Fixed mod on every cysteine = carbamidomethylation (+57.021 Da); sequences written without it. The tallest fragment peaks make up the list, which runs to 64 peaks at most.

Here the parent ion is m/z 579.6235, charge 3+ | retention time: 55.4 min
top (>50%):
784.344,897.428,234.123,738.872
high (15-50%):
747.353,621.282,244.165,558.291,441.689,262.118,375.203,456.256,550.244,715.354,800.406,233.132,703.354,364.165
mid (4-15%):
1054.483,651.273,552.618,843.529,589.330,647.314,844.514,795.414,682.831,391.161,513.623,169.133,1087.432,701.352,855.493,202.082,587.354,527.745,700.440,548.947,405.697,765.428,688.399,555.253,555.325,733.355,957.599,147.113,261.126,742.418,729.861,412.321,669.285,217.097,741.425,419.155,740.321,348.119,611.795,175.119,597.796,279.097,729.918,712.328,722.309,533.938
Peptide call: M[Oxidation]IAGQVLDINLAAEPK, carrying a calcium ion in place of two protons (+37.947 Da) at an undetermined site (0.40)
Neutral mass: 1735.849 Da
Labelled peaks: 738.872 [y14++], 244.165 [y2], 558.291 [p-CH4SO+++], 233.132 [a2], 703.354 [y13++], 795.414 [y15++], 855.493 [y8], 147.113 [y1], 261.126 [b2], 729.861 [y14-H2O++]

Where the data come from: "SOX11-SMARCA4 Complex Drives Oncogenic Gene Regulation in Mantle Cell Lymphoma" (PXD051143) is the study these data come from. Taxonomy: Homo sapiens. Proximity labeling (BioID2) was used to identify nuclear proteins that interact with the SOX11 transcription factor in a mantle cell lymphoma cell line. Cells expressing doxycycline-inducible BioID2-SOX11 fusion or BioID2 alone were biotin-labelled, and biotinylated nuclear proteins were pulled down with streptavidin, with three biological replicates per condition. Experimental condition: strain: JVM2; material: nuclear protein extract; genotype: BioID2 only (control); treatment: doxycycline 0.1 ug/mL and biotin 50 uM; time: 24 h; extract: streptavidin pull-down of biotinylated proteins. The peptides result from digestion with trypsin. The instrument in this experiment was Orbitrap Fusion Lumos; ions were fragmented by HCD.